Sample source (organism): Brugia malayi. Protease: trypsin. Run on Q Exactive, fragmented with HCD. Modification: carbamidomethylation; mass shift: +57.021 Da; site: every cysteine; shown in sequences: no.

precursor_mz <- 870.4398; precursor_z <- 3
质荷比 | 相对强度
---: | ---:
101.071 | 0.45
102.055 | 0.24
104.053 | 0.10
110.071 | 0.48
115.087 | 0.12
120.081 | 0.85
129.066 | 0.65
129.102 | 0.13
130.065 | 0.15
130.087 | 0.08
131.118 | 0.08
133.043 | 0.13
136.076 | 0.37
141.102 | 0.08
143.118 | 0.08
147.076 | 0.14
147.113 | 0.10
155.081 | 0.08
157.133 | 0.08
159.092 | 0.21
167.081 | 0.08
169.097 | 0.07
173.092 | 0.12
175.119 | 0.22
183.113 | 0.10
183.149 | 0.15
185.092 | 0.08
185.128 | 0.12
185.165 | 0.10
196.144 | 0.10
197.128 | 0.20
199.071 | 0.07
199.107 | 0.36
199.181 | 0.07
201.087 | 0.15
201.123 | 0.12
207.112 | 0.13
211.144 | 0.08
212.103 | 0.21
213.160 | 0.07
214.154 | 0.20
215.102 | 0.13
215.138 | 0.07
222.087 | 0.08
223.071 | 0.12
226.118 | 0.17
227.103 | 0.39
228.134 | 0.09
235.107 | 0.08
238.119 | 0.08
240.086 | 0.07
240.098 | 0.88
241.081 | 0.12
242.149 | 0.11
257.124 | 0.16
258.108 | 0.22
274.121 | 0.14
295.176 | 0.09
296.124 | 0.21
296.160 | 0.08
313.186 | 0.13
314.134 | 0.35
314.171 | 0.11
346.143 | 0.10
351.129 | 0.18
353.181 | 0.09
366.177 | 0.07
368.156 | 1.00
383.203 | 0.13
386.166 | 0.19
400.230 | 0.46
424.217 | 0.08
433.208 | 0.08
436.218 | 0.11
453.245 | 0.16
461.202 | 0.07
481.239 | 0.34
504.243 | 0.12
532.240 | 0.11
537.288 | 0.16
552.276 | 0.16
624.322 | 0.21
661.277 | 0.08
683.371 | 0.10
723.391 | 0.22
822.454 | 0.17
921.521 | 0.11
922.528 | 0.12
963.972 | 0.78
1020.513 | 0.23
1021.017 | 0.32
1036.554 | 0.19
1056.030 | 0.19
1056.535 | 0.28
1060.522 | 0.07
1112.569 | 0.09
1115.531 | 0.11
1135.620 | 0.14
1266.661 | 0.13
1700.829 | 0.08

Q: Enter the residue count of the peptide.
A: A total of 23 residues.

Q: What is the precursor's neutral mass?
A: Neutral mass = 3 × (m/z − 1.00728) = 2608.298 Da.

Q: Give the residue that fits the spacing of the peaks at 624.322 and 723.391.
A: Gap 99.069: valine (V), residue mass 99.068.

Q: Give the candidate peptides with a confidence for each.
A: EQQIALPESFAEMVDVVVSHPQR
Est. probability: 99%

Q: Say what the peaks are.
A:
368.156	b3-H2O
240.098	b2-H2O
120.081	Imm-F
963.972	y17(2+)
110.071	Imm-H
400.230	y3
101.071	Imm-Q
227.103	int PE
199.107	int PE-CO
314.134	int PES
481.239	b4-H2O
1021.017	y18(2+) 13C
1056.535	y19(2+) 13C
102.055	a1
1020.513	y18(2+)
258.108	b2
175.119	y1
723.391	y6
624.322	y5
296.124	int PES-H2O
214.154	int QI-CO
1036.554	y9
1056.030	y19(2+)
386.166	b3
226.118	int PQ
822.454	y7
552.276	b5-H2O
537.288	y4
257.124	int QQ
201.087	int AE
183.149	int LP-CO
1135.620	y10
383.203	y3-NH3
215.102	int VD
207.112	int SF-CO
1266.661	y11
313.186	int QIA
922.528	y8 13C
185.128	int IA
241.081	b2-NH3
173.092	int AE-CO
532.240	int PESFA
921.521	y8
242.149	int QI
314.171	int VDV
346.143	int MVD
104.053	Imm-M
683.371	b6
1112.569	y20(2+)
235.107	int SF
211.144	int LP
157.133	int IA-CO
1700.829	y15
661.277	int PESFAE
461.202	int PESF

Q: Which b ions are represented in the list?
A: b2, b3 and b6.

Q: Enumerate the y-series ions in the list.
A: y1, y3, y4, y5, y6, y7, y8, y9, y10, y11, y15, y17, y18, y19 and y20.